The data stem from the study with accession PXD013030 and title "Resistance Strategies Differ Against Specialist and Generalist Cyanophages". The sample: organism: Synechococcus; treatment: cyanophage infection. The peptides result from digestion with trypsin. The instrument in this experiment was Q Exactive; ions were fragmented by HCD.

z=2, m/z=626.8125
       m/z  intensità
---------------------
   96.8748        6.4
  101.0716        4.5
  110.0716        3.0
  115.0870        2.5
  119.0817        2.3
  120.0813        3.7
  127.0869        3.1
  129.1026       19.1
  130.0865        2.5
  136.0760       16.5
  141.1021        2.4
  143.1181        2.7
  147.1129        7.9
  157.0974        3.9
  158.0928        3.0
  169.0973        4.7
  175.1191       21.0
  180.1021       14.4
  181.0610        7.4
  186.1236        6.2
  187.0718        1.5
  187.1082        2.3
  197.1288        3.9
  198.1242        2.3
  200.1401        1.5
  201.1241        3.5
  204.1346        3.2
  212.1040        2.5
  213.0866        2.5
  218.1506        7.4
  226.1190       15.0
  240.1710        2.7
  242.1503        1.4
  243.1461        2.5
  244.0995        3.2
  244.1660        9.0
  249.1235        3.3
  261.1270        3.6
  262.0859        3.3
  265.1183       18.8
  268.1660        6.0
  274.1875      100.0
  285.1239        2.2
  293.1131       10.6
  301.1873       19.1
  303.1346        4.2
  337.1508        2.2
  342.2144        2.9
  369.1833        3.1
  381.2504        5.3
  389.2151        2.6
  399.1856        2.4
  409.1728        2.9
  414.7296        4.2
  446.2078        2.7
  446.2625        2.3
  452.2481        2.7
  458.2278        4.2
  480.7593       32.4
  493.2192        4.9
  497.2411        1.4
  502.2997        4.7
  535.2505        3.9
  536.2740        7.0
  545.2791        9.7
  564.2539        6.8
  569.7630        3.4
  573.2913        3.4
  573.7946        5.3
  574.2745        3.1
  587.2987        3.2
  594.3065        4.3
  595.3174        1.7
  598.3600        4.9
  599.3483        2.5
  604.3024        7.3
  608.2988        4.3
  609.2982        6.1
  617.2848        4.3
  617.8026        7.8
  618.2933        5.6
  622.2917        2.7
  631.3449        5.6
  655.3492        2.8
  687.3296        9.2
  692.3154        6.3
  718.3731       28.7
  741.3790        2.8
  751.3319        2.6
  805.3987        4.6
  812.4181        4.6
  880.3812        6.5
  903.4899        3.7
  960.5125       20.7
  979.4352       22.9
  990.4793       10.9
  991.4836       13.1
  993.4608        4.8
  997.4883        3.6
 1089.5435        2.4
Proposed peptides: {"YEGK(cam)SELDVR": "highly likely, 90%"}
Monoisotopic mass: 1251.6095 Da
Mass error: +0.7 ppm
Matched intensity: 48%
Cleavages seen: 9 of 9
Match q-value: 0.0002
Measured neutral mass: 1251.610 Da
Order not shown by the fragments: none
Peak identities: 175.1191 (y1); 274.1875 (y2); 389.2151 (y3); 502.2997 (y4); 631.3449 (y5); 718.3731 (y6); 903.4899 (y7); 452.2481 (y7^2); 960.5125 (y8); 480.7593 (y8^2); 1089.5435 (y9); 545.2791 (y9^2); 293.1131 (b2); 535.2505 (b4); 751.3319 (b6); 979.4352 (b8); 158.0928 (y1-NH3); 536.2740 (y9-H2O^2); 303.1346 (b5-NH3^2); 265.1183 (a2); 617.8026 (parent-H2O^2); 618.2933 (parent-NH3^2); 187.0718 (internal-EG); 243.1461 (internal-GK(cam)); 136.0760 (Imm-Y)